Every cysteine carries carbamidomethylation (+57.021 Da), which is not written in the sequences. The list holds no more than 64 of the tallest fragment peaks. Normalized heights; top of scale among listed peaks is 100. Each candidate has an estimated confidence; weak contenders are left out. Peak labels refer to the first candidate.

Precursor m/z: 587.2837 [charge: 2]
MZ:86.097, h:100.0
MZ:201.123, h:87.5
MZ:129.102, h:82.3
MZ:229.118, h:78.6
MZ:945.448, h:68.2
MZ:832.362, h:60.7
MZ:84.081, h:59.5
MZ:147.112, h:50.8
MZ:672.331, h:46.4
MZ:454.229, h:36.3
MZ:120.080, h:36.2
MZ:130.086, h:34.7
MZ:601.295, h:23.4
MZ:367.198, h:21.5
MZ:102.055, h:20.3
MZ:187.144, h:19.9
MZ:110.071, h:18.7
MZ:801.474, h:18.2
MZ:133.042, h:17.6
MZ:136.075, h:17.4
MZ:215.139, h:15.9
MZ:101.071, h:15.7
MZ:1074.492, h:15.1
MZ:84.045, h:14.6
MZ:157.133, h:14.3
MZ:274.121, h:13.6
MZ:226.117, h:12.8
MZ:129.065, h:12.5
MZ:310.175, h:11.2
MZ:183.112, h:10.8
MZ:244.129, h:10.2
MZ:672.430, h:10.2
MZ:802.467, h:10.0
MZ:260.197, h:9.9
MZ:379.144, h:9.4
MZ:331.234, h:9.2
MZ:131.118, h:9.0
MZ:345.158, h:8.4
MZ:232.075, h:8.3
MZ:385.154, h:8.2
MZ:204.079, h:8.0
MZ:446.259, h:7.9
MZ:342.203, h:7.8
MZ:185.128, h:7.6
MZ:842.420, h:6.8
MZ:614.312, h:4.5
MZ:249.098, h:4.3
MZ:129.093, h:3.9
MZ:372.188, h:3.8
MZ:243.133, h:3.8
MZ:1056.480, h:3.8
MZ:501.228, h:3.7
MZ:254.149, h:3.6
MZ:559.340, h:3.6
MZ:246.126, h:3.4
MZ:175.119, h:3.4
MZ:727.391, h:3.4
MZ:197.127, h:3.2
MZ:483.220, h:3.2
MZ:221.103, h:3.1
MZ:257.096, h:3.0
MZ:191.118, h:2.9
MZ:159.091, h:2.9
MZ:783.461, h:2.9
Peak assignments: 84.045 is immonium E-H2O, 84.081 is immonium K-NH3, 86.097 is immonium L/I, 102.055 is immonium E, 120.080 is immonium F, 129.102 is y1-H2O+, 130.086 is y1-NH3+, 133.042 is immonium C(cam), 136.075 is immonium Y, 147.112 is y1+, 201.123 is a2+, 204.079 is int. CA-CO, 215.139 is int. EL-CO, 229.118 is b2+, 232.075 is int. CA, 243.133 is int. EL, 246.126 is int. LC-CO, 274.121 is int. LC, 310.175 is y2+, 342.203 is b3+, 345.158 is int. LCA, 367.198 is y3+, 379.144 is int. CAF, 454.229 is y4+, 601.295 is y5+, 672.331 is y6+, 832.362 is y7+, 945.448 is y8+, 1056.480 is y9-H2O+, 1074.492 is y9+
Possible peptides:
* VELCAFSGYK (confident, 99%)
Elemental formula: C53H80N12O16S
Calculated monoisotopic mass: 1172.5536 Da
Explained intensity: 78%
Bonds covered: 9 of 9
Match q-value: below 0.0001
Protein's organism: Mytilus edulis
Precursor neutral mass: 1172.553 Da
Probable co-eluting peptide: GADKELLDALK (2+), giving 129.065 is b2+, 260.197 is y2+, 331.234 is y3+, 372.188 is b4+, 446.259 is y4+, 501.228 is b5+, 559.340 is y5+, 614.312 is b6+, 672.430 is y6+, 727.391 is b7+, 801.474 is y7+, 842.420 is b8+

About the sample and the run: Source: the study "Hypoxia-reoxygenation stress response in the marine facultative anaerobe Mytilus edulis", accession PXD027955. Taxon: Mytilus edulis. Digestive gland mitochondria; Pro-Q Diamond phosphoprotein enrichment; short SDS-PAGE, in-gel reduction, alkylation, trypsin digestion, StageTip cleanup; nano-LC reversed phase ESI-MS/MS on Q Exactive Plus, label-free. Experimental condition: material: digestive gland mitochondria; extract: phosphoprotein enrichment; treatment: normoxic control. Cleavage enzyme: trypsin.